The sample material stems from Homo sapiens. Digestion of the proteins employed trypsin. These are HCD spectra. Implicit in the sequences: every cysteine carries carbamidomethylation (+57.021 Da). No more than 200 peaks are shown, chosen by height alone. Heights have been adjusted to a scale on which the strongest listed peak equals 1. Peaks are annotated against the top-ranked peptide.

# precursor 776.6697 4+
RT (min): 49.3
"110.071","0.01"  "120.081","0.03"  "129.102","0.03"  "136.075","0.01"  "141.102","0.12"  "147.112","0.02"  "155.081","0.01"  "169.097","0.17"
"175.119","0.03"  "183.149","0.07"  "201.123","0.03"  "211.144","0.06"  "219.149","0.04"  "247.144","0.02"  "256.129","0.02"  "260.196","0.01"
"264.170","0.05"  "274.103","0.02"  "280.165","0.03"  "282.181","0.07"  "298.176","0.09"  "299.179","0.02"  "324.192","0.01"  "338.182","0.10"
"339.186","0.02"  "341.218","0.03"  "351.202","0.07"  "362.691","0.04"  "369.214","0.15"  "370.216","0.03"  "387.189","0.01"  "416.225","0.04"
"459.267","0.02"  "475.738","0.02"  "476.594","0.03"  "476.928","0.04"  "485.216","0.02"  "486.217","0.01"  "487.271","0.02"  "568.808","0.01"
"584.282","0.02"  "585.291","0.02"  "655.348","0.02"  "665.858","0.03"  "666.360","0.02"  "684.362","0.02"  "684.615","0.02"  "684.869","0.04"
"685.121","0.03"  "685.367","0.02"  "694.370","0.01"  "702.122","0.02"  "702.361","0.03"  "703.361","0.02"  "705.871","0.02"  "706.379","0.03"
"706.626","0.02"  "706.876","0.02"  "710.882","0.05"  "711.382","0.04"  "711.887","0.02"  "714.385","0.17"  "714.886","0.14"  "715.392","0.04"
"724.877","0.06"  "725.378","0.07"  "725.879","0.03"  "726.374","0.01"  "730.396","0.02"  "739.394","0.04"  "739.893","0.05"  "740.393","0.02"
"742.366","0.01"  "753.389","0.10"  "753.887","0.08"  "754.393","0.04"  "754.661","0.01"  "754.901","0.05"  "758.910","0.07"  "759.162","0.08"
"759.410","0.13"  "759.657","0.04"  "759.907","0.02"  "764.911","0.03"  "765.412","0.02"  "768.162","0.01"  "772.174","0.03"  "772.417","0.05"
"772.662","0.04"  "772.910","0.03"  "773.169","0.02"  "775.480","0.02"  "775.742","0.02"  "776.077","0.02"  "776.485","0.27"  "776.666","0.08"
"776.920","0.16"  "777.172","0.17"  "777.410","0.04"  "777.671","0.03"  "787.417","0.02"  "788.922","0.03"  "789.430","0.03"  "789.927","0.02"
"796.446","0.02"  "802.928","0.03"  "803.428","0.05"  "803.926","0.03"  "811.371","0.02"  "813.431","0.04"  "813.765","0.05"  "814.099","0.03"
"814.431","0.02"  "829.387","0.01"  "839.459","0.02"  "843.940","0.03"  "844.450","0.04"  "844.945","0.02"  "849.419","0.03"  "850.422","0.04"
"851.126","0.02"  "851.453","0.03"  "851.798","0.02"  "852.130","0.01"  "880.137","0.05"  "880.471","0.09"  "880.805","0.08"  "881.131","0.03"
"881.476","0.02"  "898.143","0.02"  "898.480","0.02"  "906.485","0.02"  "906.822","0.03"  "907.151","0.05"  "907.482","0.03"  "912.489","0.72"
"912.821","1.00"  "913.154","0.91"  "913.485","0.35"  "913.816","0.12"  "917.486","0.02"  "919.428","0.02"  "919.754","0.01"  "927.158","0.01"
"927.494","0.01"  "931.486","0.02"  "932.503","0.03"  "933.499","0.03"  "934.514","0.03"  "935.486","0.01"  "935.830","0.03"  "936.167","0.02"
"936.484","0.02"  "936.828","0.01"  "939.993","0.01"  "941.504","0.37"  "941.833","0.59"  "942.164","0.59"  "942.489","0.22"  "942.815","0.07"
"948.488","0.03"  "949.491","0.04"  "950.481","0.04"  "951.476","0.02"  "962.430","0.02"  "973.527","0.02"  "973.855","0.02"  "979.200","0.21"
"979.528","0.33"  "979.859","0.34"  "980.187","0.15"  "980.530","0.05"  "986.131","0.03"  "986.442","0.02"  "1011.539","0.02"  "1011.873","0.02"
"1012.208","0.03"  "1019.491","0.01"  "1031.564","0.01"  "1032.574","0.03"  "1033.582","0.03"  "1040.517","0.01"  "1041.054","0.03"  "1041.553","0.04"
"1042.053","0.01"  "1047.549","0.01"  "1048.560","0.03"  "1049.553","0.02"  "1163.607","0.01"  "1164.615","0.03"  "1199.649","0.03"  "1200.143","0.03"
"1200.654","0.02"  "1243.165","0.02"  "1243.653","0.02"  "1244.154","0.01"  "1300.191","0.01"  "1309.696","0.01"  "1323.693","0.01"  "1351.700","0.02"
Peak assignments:
136.075	Y immonium
141.102	a(2)
169.097	b(2)
175.119	y(1)
183.149	int(PL-CO)
201.123	int(LS)
211.144	int(PL)
264.170	b(3)-H2O
280.165	int(PLS-H2O)
282.181	b(3)
298.176	int(PLS)
299.179	int(PLS) M+1
338.182	y(2)
339.186	y(2) M+1
341.218	a(4)
351.202	b(4)-H2O
362.691	y(5)++
369.214	b(4)
370.216	b(4) M+1
475.738	y(7)++
476.594	y(12)+++
476.928	y(12)+++ M+1
655.348	int(PSLNSR)
665.858	y(11)++
666.360	y(11)++ M+1
694.370	y(19)+++
705.871	y(12)-NH3++
706.379	y(26)++++
706.626	y(26)++++ M+1
706.876	y(26)++++ M+2
714.385	y(12)++
714.886	y(12)++ M+1
715.392	y(12)++ M+2
758.910	y(28)++++
759.162	y(28)++++ M+1
759.410	y(28)++++ M+2
759.657	y(28)++++ M+3
764.911	y(13)++
765.412	y(13)++ M+1
772.174	p-H2O++++
772.417	p-NH3++++
772.662	p-NH3++++ M+1
772.910	p-NH3++++ M+2
776.666	p++++
776.920	p++++ M+1
777.172	p++++ M+2
813.431	y(22)+++
813.765	y(22)+++ M+1
814.099	y(22)+++ M+2
814.431	y(22)+++ M+3
843.940	y(15)++
850.422	b(9)-NH3
851.126	y(23)+++
851.453	y(23)+++ M+1
880.137	y(24)+++
880.471	y(24)+++ M+1
880.805	y(24)+++ M+2
881.131	y(24)+++ M+3
912.489	y(25)+++
912.821	y(25)+++ M+1
913.154	y(25)+++ M+2
913.485	y(25)+++ M+3
941.504	y(26)+++
941.833	y(26)+++ M+1
942.164	y(26)+++ M+2
979.200	y(27)+++
979.528	y(27)+++ M+1
979.859	y(27)+++ M+2
980.187	y(27)+++ M+3
1011.539	y(28)+++
1011.873	y(28)+++ M+1
1012.208	y(28)+++ M+2
1041.054	y(19)++
1041.553	y(19)++ M+1
1042.053	y(19)++ M+2
Peptide call: APLSPSLNSRPSPISATPPALVPETREYR [99%]
Elemental formula: C137H223N39O43
Precursor error: +1.1 ppm
Order not fixed by the main ion series: N8-R10, P11-I14, S15-A16, P19-V22, P23-E24, T25-E27